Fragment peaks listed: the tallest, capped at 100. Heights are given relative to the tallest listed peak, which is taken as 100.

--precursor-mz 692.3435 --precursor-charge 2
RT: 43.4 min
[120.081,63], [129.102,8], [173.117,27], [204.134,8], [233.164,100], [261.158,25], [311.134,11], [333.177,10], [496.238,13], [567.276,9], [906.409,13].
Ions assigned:
204.13: y2
333.18: y3
496.24: y4
567.28: y5
261.16: b2
129.10: y1-H2O
906.41: y8-NH3
233.16: a2
120.08: Imm-F
First choice: FIEAQLDAYEGK
Posterior probability: 0.90
Chemical formula: C63H94N14O21; Precursor mass error: +0.5 ppm; Matched intensity: 87%; Cleavages seen: 5 of 11; Source protein: Probable glucan 1,3-beta-glucosidase A (exgA, Q4WK60); Protein positions: 364-375; Observed mass: 1382.672 Da; Stretches of unproven order: F1-I2, E3-D7, G11-K12

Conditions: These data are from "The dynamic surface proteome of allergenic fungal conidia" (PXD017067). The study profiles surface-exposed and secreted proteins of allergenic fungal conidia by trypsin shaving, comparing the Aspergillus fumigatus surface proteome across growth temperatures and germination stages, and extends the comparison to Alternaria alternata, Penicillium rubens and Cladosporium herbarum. Proteolytic enzyme: trypsin. Spectra were acquired on Q Exactive.